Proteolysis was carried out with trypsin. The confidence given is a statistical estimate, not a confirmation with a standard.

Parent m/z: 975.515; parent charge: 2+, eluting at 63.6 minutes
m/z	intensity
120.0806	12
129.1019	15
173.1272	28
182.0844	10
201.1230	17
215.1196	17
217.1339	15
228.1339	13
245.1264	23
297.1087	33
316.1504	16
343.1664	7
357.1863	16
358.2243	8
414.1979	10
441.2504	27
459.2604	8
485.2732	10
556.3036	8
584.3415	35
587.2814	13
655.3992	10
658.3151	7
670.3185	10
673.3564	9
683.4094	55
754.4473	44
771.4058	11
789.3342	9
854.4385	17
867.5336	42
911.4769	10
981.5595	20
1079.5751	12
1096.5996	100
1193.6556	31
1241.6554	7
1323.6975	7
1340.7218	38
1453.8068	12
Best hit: KNIEVVAINDPFITVDY [99%]
Explained intensity: 71%; Bond coverage: 11 of 16; Cleavage: one end was not made by the enzyme
Matched peaks: 120.0806 -> F immonium; 173.1272 -> internal-TV-28; 182.0844 -> y1; 201.1230 -> internal-TV; 228.1339 -> internal-NI; 297.1087 -> y2; 316.1504 -> internal-TVD; 414.1979 -> internal-AIND; 459.2604 -> internal-PFIT; 485.2732 -> b4; 584.3415 -> b5; 673.3564 -> internal-PFITVD; 683.4094 -> b6; 754.4473 -> b7; 854.4385 -> y7; 867.5336 -> b8; 1079.5751 -> b10-17; 1096.5996 -> b10; 1193.6556 -> b11; 1323.6975 -> b12-17; 1340.7218 -> b12; 1453.8068 -> b13